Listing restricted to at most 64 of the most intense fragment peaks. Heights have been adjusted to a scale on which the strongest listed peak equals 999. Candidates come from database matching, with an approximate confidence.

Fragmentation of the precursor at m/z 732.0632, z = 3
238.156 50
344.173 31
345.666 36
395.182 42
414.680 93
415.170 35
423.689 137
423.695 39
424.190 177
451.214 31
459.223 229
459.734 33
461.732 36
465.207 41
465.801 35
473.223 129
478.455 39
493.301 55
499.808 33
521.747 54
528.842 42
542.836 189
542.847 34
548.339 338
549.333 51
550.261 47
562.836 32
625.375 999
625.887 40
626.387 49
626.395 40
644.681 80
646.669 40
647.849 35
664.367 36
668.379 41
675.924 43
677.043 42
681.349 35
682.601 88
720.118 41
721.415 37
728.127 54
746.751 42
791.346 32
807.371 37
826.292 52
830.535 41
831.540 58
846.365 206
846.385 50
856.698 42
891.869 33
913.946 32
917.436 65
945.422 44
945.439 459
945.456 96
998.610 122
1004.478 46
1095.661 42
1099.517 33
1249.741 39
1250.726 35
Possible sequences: {"GERSSGSQGVPGPPAPARKLVF": "90%"}
Mods: none
Molecular formula: C96H156N30O29
Theoretical neutral mass: 2193.1654 Da
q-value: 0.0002
Species: Mus musculus
Precursor neutral mass: 2193.168 Da
Residues whose order the peaks leave open: G1-Q8, P14-A15, P16-F22
Fragment annotation: y7 at 830.54, y9 at 998.61, y9^2+ at 499.81, y10 at 1095.66, y10^2+ at 548.34, y12 at 1249.74, y12^2+ at 625.38, b8^2+ at 395.18, b9 at 846.37, b9^2+ at 423.69, b10 at 945.44, b10^2+ at 473.22, b11^2+ at 521.75, b12 at 1099.52, b12^2+ at 550.26, b9-18^2+ at 414.68, b9-17^2+ at 415.17

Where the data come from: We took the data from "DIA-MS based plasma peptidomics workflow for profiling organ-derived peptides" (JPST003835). Source species: Mus musculus. Experimental condition: material: kidney; extract: endogenous peptide extract. Protease treatment was omitted before the peptides were measured. Analysis was carried out on timsTOF HT.